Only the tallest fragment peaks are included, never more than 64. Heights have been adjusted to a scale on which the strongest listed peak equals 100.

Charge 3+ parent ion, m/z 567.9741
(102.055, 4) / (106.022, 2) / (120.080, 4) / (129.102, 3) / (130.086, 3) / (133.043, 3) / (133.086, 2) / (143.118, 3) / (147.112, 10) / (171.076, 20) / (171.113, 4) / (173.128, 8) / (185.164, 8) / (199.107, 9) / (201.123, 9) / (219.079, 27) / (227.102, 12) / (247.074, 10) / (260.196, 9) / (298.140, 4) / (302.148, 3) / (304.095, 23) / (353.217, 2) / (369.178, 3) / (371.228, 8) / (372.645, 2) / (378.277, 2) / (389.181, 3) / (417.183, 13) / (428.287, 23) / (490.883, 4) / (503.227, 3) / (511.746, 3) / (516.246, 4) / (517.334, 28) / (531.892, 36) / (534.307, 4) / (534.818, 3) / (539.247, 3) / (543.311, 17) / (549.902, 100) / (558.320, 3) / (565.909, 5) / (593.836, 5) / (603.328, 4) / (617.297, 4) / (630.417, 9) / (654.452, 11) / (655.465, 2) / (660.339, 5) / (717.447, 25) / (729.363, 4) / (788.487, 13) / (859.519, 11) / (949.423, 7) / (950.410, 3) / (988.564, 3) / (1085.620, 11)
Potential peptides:
1. DMGLVTPEAASLGTVIK (firm, 99%)
Formula: C74H128N18O25S; Calculated mass: 1700.9019 Da; Precursor error: -0.8 ppm; Share of listed intensity explained: 53%; Precursor neutral mass: 1700.900 Da
Fragment annotation: imm(E) (102.055), y_1-H2O (129.102), y_1-NH3 (130.086), internal-GL-CO (143.118), y_1 (147.112), internal-GL (171.113), internal-VT-CO (173.128), internal-TP (199.107), internal-VT (201.123), a_2 (219.079), internal-PE (227.102), b_2 (247.074), y_2 (260.196), internal-PEA (298.140), b_3 (304.095), internal-PEAA (369.178), internal-GLVT (371.228), a_4 (389.181), b_4 (417.183), b_5 (516.246), y_5 (517.334), y_11-H2O 2+ (534.307), y_11 2+ (543.311), y_12 2+ (593.836), b_6 (617.297), y_6 (630.417), y_7 (717.447), y_8 (788.487), y_9 (859.519), y_10 (988.564), y_11 (1085.620)

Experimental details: The sample is from Homo sapiens. Recorded for this sample: material: colorectal tissue, microdissected cells (FFPE); clinical group: cancer. The digesting enzyme was trypsin. The experiment used HCD for fragmentation.